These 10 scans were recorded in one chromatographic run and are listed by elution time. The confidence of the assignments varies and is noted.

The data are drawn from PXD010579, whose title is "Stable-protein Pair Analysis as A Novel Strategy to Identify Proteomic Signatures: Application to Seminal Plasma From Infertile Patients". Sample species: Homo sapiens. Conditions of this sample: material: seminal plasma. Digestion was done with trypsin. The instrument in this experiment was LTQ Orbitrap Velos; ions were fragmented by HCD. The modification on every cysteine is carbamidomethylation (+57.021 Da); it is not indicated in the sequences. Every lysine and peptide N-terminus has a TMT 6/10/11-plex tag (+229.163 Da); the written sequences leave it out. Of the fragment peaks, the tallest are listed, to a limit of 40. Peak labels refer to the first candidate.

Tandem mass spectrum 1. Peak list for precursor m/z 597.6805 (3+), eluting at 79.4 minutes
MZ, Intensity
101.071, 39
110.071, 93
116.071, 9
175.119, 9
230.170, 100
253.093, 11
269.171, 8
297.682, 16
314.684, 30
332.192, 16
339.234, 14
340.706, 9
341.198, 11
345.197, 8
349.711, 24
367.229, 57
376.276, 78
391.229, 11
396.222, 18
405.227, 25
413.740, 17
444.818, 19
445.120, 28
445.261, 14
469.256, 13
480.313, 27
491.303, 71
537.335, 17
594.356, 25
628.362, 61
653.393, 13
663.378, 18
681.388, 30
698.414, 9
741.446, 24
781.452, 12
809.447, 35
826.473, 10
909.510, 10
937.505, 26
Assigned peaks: y1 376.276; y2 491.303; y3 628.362; y3^2+ 314.684; y4 741.446; b1 367.229; b2 480.313; b3 537.335; b3^2+ 269.171; b4 594.356; b4^2+ 297.682; b5 681.388; b5^2+ 341.198; b6 809.447; b6^2+ 405.227; b7 937.505; b7^2+ 469.256; b5-H2O 663.378; b5-H2O^2+ 332.192; b6-H2O^2+ 396.222; a1 339.234; a5 653.393; a6 781.452; a7 909.510; int HN(+0.98) 253.093; immonium Q 101.071; immonium H 110.071; cleaved tag 230.170
Possible sequences: {"HLGGSQQLLHN(+0.98)K": 0.99}
Precursor error: -0.4 ppm
Bonds covered: 11 of 11

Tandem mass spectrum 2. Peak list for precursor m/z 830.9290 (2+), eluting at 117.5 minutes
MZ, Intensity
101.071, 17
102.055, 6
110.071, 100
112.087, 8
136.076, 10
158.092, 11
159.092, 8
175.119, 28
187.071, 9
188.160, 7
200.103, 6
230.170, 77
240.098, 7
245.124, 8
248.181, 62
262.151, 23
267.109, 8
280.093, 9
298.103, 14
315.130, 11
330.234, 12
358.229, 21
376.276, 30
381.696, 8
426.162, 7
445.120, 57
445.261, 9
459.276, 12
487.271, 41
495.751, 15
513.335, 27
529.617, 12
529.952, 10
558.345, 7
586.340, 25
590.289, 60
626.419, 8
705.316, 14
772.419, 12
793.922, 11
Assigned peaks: y1 175.119; y2 262.151; y6 590.289; y7 705.316; b1 358.229; b2 487.271; b3 586.340; b4 772.419; y1-NH3 158.092; y2-NH3 245.124; a1 330.234; a2 459.276; a3 558.345; int GAA 200.103; int AN(+0.98)GA 315.130; immonium Q 101.071; immonium E 102.055; immonium R-NH3 112.087; immonium W 159.092; cleaved tag 230.170
Possible sequences: {"QEVWLAN(+0.98)GAAESR": 0.99}
Precursor error: +0.9 ppm
Bonds covered: 8 of 12

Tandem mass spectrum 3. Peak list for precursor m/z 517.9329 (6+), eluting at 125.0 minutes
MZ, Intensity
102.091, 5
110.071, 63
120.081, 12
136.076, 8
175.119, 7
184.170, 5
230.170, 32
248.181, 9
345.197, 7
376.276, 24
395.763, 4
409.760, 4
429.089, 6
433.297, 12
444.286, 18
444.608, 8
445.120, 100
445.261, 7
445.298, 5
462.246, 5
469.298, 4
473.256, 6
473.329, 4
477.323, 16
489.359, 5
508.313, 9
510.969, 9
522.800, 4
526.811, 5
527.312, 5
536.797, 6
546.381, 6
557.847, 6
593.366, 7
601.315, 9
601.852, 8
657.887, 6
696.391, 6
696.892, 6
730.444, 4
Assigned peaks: y1 175.119; y3 462.246; b4^2+ 409.760; b6^2+ 526.811; immonium H 110.071; immonium F 120.081; immonium Y 136.076; cleaved tag 230.170; b6^2+ isotope 527.312
Possible sequences: {"SKGSFSIQHTYHVDINDHDWTR with an M+1 precursor": 0.45, "something unlisted": 0.55}

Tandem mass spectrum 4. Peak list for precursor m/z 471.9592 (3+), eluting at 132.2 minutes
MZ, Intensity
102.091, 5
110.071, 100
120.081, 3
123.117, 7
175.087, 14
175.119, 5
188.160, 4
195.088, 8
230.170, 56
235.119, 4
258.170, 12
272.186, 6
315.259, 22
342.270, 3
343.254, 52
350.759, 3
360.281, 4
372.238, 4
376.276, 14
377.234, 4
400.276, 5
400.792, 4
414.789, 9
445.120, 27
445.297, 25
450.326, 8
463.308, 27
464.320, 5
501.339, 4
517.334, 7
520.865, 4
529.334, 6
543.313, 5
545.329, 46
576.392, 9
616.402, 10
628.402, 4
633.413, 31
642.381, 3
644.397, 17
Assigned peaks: y1 376.276; y2 463.308; y3 576.392; y4 633.413; b1 343.254; b2 545.329; b3 644.397; y2-H2O 445.297; a1 315.259; a2 517.334; a3 616.402; int HG 195.088; immonium H 110.071; cleaved tag 230.170
Possible sequences: {"LW(+15.99)VHGLSK": 0.70, "something unlisted": 0.30}

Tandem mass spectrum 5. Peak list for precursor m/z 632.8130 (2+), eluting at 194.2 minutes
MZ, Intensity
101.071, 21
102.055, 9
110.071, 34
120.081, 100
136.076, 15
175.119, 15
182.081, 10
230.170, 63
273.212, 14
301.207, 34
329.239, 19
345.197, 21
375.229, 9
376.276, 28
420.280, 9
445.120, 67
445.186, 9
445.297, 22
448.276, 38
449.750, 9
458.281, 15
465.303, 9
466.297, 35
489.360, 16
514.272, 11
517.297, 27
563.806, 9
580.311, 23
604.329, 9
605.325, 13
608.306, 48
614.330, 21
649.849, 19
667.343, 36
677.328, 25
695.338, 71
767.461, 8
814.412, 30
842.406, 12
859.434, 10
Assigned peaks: y1 182.081; b1 301.207; b2 448.276; b3 608.306; b4 695.338; b5 842.406; b4-H2O 677.328; a1 273.212; a2 420.280; a3 580.311; a4 667.343; a5 814.412; immonium Q 101.071; immonium F 120.081; immonium Y 136.076; cleaved tag 230.170
Possible sequences: {"AFCSFQIY": 0.98}
Precursor error: -3.7 ppm
Bonds covered: 6 of 7

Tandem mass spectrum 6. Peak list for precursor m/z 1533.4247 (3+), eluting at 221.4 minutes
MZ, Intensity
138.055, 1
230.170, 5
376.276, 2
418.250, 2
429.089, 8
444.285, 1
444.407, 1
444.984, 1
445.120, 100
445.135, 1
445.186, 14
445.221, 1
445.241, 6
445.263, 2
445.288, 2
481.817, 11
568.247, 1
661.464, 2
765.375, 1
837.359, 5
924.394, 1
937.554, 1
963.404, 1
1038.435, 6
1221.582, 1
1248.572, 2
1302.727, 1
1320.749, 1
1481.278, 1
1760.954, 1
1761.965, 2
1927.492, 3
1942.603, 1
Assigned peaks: y1 376.276; y6 937.554; y13 1760.954; b2 418.250; b6 837.359; b7 924.394; b9 1038.435; b11 1248.572; y9-NH3 1302.727; b8-H2O 963.404; cleaved tag 230.170; y13 isotope 1761.965
Possible sequences: {"STCSGDSGGPLVCNGVLQGITSWGSEPCALPERPSLYTK with an M+2 precursor": 0.40, "STCSGDSGGPLVCN(+0.98)GVLQGITSWGSEPCALPERPSLYTK with an M+1 precursor": 0.15, "something unlisted": 0.45}

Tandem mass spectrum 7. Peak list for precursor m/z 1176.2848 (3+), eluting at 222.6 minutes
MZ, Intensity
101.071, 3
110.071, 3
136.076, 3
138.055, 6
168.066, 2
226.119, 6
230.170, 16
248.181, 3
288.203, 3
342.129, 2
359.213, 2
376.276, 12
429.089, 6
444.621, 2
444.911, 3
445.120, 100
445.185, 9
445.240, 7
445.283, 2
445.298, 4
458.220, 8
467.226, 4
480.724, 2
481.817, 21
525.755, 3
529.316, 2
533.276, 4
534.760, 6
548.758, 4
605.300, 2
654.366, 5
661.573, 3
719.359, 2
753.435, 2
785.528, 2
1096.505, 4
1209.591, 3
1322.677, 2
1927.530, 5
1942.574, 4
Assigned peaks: y1 376.276; y3 654.366; y4 753.435; b6^2+ 467.226; b7 1096.505; b7^2+ 548.758; b8 1209.591; b8^2+ 605.300; b9 1322.677; b6-H2O^2+ 458.220; immonium Q 101.071; immonium H 110.071; immonium Y 136.076; cleaved tag 230.170
Possible sequences: {"FHGTCTYILLQSPQLPEDGALMAVYDK with an M+1 precursor": 0.90}
Bonds covered: 7 of 26

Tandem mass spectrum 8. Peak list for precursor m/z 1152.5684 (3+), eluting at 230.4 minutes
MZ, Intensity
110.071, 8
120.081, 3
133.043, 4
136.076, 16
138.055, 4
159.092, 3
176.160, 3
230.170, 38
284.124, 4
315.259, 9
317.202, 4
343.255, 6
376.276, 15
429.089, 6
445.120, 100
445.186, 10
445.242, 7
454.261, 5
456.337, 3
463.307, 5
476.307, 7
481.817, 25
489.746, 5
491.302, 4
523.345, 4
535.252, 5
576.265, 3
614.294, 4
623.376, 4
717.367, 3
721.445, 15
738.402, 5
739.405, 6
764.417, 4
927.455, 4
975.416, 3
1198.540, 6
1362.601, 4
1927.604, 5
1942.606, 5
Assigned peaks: y1 376.276; y2 523.345; y4 721.445; b2 476.307; b3 623.376; b4 738.402; b8 1198.540; immonium F 120.081; immonium C(cam) 133.043; immonium Y 136.076; cleaved tag 230.170; b4 isotope 739.405
Possible sequences: {"FVFDGNCEYILATDVCGVNDSQPTFK with an M+1 precursor": 0.90}
Bonds covered: 7 of 25

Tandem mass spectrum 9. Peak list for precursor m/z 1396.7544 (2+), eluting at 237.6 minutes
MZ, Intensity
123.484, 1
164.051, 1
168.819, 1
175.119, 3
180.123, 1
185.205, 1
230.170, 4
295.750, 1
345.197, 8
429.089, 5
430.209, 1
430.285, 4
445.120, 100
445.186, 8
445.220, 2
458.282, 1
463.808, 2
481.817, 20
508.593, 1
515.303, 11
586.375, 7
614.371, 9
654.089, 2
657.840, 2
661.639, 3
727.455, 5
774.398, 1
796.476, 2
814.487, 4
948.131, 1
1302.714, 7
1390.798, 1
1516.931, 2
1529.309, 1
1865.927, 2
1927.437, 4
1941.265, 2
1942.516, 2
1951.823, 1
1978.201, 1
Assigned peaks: y1 175.119; y12 1302.714; y17 1865.927; b1 345.197; b2 458.282; b3 515.303; b4 614.371; b5 727.455; b6 814.487; b6-H2O 796.476; a2 430.285; a4 586.375; int PFGQ 430.209; cleaved tag 230.170
Possible sequences: {"DIGVISLPYTSN(+0.98)GLQITPFGQSVR": 0.90}
Precursor error: -0.6 ppm
Bonds covered: 9 of 23

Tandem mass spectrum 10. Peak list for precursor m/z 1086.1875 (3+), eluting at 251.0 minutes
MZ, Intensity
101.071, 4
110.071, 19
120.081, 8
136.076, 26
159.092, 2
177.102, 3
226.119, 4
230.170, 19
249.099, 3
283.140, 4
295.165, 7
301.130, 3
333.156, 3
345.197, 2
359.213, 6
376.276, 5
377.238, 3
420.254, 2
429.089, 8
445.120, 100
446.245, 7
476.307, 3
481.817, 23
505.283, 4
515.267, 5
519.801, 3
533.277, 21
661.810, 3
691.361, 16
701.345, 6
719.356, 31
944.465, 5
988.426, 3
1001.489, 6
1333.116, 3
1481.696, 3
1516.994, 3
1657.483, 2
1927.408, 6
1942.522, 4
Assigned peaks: y2 295.165; b1 359.213; b2 446.245; b3 533.277; b4 719.356; b6 944.465; b7 1001.489; b24^2+ 1481.696; b3-H2O 515.267; b4-H2O 701.345; a3 505.283; a4 691.361; int PQ 226.119; int PQG 283.140; int HY 301.130; int QGF 333.156; immonium Q 101.071; immonium H 110.071; immonium F 120.081; immonium Y 136.076; immonium W 159.092; cleaved tag 230.170
Possible sequences: {"ESSWPQGFGQLTQLGMEQHYELGEYI": 0.90}
Precursor error: +0.6 ppm
Bonds covered: 7 of 25